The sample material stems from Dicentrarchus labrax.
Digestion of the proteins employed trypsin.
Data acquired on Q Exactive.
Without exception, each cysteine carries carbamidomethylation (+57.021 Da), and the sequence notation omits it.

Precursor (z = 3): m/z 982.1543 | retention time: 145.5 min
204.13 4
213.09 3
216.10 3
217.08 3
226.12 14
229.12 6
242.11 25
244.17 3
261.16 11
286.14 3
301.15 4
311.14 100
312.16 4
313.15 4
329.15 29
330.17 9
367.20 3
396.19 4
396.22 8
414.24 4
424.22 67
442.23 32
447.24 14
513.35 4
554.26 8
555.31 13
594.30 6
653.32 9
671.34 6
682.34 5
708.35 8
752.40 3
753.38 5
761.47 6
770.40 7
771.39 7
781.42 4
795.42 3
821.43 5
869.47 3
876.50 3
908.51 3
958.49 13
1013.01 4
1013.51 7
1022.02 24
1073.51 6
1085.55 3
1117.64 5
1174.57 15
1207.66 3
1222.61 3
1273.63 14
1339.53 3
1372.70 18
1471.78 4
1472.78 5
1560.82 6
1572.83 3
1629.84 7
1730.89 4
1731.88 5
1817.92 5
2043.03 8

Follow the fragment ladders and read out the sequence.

Precursor m/z 982.1543, charge 3+, neutral mass 2943.441 Da.

For the y series, read from the C-terminus and start from water plus a proton (19.018):
y2 204.13: +185.11 = a mass that would fit G + K
y3 261.16: +57.03 = G
y4 447.24: +186.08 = W
y5 594.30: +147.06 = F
y6 708.35: +114.05 = N
y7 821.43: +113.08 = L/I
y8 958.49: +137.06 = H
y9 1073.51: +115.02 = D
y10 1174.57: +101.06 = T
y11 1273.63: +99.06 = V
y12 1372.70: +99.07 = V
y13 1471.78: +99.08 = V
y14 1572.83: +101.05 = T
y15 1629.84: +57.01 = G
y16 1730.89: +101.05 = T
y17 1817.92: +87.03 = S
y 2043.03: +225.11 = a mass that would fit P + Q
The whole peptide (MH+) lies 901.42 above the last y ion, matching an unassigned stretch

In the b series, reading runs from the N-terminus and begins at a proton (1.007):
b 242.11: +241.10 = an unassigned stretch
b 329.15: +87.04 = S
b 442.23: +113.08 = L/I
b 555.31: +113.08 = L/I
b 771.39: +216.08 = a mass that would fit D + T, or E + S

The complement of y 2043.03 lies 131.04 from b 771.39: M

Result: <gap 241.10>SLL<gap 216.08>M<gap 225.11>STGTVVVTDHLNFWG<gap 185.11>, incomplete where a mass is shown. L stands for leucine or isoleucine, which have the same mass.

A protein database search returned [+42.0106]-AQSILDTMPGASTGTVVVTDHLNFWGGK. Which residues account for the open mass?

241.10: [+42.0106]-AQ, 241.106 by calculation
216.08: DT, 216.075 by calculation
225.11: PGA, 225.111 by calculation
185.11: GK, 185.116 by calculation
The peptide's calculated mass is 2943.444 Da.

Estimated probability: 0.99
Ion assignments:
- b3-H2O, 311.14
- b4-H2O, 424.22
- b4, 442.23
- b3, 329.15
- b2, 242.11
- y20^2, 1022.02
- y12, 1372.70
- y10, 1174.57
- y11, 1273.63
- y4, 447.24
- int. PGA, 226.12
- y8, 958.49
- b5, 555.31
- y3, 261.16
- int. LDT, 330.17
- y6, 708.35
- y20, 2043.03
- y15, 1629.84
- y20-NH3^2, 1013.51
- b7, 771.39
- y5, 594.30
- int. LD, 229.12
- y9, 1073.51
- y7, 821.43
- b7-H2O, 753.38
- y17, 1817.92
- y16 M+1, 1731.88
- y13 M+1, 1472.78
- y20-H2O^2, 1013.01
- int. LDT-H2O, 312.16
- y13, 1471.78
- a3, 301.15
- int. PGAS, 313.15
- a4, 414.24
- y2, 204.13
- y16, 1730.89
- y14, 1572.83
- int. QS, 216.10
- int. DT, 217.08